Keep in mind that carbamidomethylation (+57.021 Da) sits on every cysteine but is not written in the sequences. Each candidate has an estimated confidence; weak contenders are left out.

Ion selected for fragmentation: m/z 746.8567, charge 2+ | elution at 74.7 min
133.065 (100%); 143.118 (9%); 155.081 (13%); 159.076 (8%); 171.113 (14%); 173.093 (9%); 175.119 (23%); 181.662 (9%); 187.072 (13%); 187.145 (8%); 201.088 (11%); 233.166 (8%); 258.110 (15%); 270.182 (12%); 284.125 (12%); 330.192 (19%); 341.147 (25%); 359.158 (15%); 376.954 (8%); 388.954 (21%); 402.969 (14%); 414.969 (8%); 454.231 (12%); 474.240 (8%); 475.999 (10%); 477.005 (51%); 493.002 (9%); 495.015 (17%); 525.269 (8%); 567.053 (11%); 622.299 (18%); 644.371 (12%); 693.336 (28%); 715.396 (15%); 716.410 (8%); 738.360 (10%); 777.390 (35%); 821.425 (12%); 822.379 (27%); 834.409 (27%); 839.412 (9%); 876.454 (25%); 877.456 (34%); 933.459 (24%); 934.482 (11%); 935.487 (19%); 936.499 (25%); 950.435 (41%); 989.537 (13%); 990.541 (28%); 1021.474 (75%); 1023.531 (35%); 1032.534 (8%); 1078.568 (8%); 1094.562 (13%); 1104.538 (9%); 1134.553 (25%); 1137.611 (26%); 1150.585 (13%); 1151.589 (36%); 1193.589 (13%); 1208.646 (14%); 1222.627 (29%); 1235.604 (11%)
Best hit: DAATLAQEAGNFER
Certainty: 0.99
Molecular formula: C62H97N19O24 | Mass error: +2.3 ppm | Matched intensity: 28% | Cleavages seen: 9 of 13 | Source protein: ESAT-6-like protein EsxB (esxB, P9WNK5) | Residues whose order the peaks leave open: D1-A2, G10-E13
Labelled peaks:
1021.474: y9
950.435: y8
693.336: y6
822.379: y7
1134.553: y10
341.147: b4-H2O
175.119: y1
622.299: y5
258.110: b3
359.158: b4
187.072: b2
454.231: b5-H2O
1235.604: y11
525.269: b6-H2O
159.076: a2

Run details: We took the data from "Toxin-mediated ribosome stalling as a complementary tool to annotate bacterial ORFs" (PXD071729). The sample is from Mycobacterium tuberculosis H37Rv. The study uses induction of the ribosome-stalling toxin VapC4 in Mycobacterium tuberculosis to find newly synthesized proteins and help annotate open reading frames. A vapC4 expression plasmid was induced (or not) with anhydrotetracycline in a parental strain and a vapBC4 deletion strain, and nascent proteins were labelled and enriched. Enzyme used for proteolysis: trypsin. Note that the instrument was Orbitrap Eclipse.